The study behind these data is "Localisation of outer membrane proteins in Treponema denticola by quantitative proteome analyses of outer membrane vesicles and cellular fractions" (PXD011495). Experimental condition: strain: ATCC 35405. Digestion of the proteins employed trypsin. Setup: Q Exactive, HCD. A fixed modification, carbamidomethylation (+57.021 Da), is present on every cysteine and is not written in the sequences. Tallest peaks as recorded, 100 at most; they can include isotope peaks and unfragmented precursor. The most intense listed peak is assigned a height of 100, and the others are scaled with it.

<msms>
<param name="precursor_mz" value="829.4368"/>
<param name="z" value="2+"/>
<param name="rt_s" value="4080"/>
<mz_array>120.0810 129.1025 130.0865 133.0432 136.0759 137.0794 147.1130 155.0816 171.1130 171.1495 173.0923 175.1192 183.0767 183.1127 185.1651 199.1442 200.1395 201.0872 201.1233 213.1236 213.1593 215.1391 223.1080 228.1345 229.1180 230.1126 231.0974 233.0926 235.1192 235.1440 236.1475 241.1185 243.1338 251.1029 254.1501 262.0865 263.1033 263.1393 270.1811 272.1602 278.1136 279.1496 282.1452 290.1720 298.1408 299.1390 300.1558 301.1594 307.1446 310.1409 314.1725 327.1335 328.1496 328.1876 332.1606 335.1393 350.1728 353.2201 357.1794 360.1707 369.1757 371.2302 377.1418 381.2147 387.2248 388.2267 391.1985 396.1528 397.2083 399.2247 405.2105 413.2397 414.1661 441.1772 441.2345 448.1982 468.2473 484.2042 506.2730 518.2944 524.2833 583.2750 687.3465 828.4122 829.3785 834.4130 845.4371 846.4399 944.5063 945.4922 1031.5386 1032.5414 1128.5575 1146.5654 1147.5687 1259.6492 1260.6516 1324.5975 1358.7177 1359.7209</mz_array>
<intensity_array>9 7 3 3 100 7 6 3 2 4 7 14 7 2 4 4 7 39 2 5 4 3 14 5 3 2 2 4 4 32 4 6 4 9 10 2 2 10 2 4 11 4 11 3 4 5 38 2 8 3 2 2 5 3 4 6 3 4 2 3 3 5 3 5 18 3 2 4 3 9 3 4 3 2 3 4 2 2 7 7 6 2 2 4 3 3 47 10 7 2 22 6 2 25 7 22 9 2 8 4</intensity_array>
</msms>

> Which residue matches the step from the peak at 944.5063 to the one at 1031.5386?
The peaks are 87.0323 apart, matching serine (S) with residue mass 87.0320.

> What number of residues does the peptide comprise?
Peptide length = 15 residues.

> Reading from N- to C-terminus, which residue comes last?
R (arginine).

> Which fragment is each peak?
845.44 y7
201.09 b2
300.16 b3
1146.57 y10
1259.65 y11
1031.54 y9
175.12 y1
282.15 b3-H2O
846.44 y7 iso1
1260.65 y11 iso1
399.22 b4
1358.72 y12
173.09 a2
518.29 y4
944.51 y8
1147.57 y10 iso1
183.08 b2-H2O
1032.54 y9 iso1
381.21 b4-H2O
328.15 PTE internal
371.23 a4
272.16 a3
1359.72 y12 iso1
405.21 y3
441.23 PTEI internal
328.19 VID internal
310.14 PTE-H2O internal
270.18 AVV internal
301.16 b3 iso1
1128.56 y10-H2O

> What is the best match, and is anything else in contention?
EAVVIDSVPTEITER
Estimated probability: 99%

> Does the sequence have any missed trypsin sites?
No site was missed.

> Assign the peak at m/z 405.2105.
The peak at m/z 405.2105 is assigned to y3, which represents the last 3 residues (TER), charge 1+.

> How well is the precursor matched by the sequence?
Calculated m/z 829.4358 implies an error of +1.2 ppm.